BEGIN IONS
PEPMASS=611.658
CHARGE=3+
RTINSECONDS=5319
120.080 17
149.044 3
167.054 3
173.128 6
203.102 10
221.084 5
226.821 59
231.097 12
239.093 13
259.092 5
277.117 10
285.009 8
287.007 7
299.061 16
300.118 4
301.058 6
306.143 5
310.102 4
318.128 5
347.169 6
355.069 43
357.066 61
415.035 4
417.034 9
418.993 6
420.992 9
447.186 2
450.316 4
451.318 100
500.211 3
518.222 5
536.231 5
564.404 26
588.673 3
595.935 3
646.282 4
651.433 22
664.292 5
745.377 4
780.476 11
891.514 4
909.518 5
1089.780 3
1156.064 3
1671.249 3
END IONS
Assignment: TESFAQLFEESLK[TMTpro] (confidence 0.99)
Molecular formula: C77[13C]7H130N16[15N]2O27; Share of listed intensity explained: 48%; Bonds covered: 9 of 12; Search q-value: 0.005; Precursor neutral mass: 1831.952 Da
Peak labels: 451.318 [y1], 564.404 [y2], 651.433 [y3], 120.080 [immonium F], 231.097 [b2], 780.476 [y4], 277.117 [internal FE], 203.102 [a2], 347.169 [internal FAQ], 518.222 [b5-H2O], 259.092 [internal EE], 536.231 [b5], 318.128 [b3], 306.143 [internal SFA], 664.292 [b6], 909.518 [y5], 646.282 [b6-H2O], 891.514 [y5-H2O], 300.118 [b3-H2O], 447.186 [b4-H2O]

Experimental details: The digest was prepared with trypsin. For these measurements the instrument was Orbitrap Fusion Lumos.